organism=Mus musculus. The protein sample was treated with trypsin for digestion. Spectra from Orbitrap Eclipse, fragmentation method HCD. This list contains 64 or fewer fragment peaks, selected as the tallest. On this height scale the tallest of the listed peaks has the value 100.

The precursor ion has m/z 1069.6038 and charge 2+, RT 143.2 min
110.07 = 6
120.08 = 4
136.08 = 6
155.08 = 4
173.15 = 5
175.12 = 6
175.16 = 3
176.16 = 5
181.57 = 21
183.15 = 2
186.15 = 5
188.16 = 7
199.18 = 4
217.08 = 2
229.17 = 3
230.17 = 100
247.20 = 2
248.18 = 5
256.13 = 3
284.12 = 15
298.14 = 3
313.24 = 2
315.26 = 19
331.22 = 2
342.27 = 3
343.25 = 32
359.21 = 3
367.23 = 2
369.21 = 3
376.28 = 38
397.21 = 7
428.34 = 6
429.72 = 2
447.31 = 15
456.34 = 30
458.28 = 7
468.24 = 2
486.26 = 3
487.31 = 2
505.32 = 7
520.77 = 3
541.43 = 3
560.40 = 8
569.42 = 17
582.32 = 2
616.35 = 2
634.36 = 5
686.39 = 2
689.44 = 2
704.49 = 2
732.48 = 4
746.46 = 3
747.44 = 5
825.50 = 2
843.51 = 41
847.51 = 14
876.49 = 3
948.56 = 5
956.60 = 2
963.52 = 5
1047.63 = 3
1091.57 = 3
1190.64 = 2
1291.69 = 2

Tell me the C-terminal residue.
Lysine, K.

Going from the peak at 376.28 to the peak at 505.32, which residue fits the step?
A difference of 129.04 is observed; it matches glutamate (E), residue mass 129.04.

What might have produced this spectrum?
* [+229.1629]-LLLYDTVQSELEEK[+229.1629] (confidence 99%)

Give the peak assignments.
imm(Y) = 136.08, whole tag = 230.17, a1+ = 315.26, b1+ = 343.25, y1+ = 376.28, a2+ = 428.34, b2+ = 456.34, y2-H2O+ = 487.31, y2+ = 505.32, a3+ = 541.43, b3+ = 569.42, y3-H2O+ = 616.35, y3+ = 634.36, a4+ = 704.49, b4+ = 732.48, y4+ = 747.44, b5+ = 847.51, y5+ = 876.49, b6+ = 948.56, y6+ = 963.52, b7+ = 1047.63, y7+ = 1091.57, y8+ = 1190.64, y9+ = 1291.69

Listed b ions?
b1, b2, b3, b4, b5, b6 and b7.